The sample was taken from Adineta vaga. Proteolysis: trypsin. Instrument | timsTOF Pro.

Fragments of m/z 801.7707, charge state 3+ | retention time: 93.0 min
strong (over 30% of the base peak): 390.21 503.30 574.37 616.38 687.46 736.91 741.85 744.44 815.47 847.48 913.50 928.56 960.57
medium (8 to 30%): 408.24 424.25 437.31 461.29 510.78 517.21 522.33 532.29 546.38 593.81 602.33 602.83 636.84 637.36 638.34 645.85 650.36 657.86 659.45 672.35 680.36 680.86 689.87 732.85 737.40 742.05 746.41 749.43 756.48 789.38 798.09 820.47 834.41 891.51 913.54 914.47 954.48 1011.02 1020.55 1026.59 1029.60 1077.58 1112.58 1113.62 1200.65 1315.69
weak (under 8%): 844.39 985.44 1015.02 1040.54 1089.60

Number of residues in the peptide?
20 residues.

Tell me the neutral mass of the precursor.
It is 2402.290 Da, since (m/z − 1.00728) × 3 gives that value.

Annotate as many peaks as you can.
y4 522.33
y5 637.36
y7 913.50
y8 1026.59
y9 1113.62
y10 1200.65
y11 1315.69
b4 461.29
b5 574.37
b6 687.46
b7 847.48
b7(2+) 424.25
b8 960.57
b10(2+) 602.33
b11(2+) 645.85
b10-17(2+) 593.81
b11-18(2+) 636.84
b12-18(2+) 680.36
b13-18(2+) 736.91
b13-17(2+) 737.40
a5 546.38
internal PLIL 437.31
internal C[Carbamidomethyl]IQD 517.21
b10(2+)+i 602.83
b12-18(2+)+i 680.86

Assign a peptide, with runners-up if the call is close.
1. LHPLILC[Carbamidomethyl]IQDSSILYDYIVK	0.99

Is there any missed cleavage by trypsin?
The peptide contains none.